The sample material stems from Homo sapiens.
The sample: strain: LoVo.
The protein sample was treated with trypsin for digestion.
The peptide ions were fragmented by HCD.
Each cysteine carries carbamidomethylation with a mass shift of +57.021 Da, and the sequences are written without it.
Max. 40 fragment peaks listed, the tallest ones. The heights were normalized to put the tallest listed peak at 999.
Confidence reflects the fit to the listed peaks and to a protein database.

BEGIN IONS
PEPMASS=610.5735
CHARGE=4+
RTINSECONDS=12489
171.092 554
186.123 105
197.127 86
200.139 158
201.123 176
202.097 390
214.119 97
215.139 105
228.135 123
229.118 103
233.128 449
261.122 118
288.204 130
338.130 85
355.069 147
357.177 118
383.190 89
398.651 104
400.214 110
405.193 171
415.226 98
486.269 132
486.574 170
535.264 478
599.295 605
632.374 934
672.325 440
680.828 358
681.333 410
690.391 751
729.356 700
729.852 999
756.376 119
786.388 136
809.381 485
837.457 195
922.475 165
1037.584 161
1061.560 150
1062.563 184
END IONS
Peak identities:
405.193	y7^2+
486.574	y13^3+
535.264	y5
599.295	y11^2+
672.325	y6
680.828	y12^2+
681.333	y12^2+ 13C
729.356	y13^2+
729.852	y13^2+ 13C
756.376	b6
809.381	y7
922.475	y8
1062.563	b9-NH3
Shortlist:
1. [Carbamyl]-NLELKDLLPYGFAIHHAGMTR (0.85)
PTMs: carbamylation on the N-terminus
Theoretical neutral mass: 2438.2529 Da
Precursor mass error: +4.9 ppm
Bonds covered: 8 of 20
Organism: Homo sapiens
Neutral mass: 2438.265 Da
Stretches of unproven order: N1-D6, G11-A13, A17-R21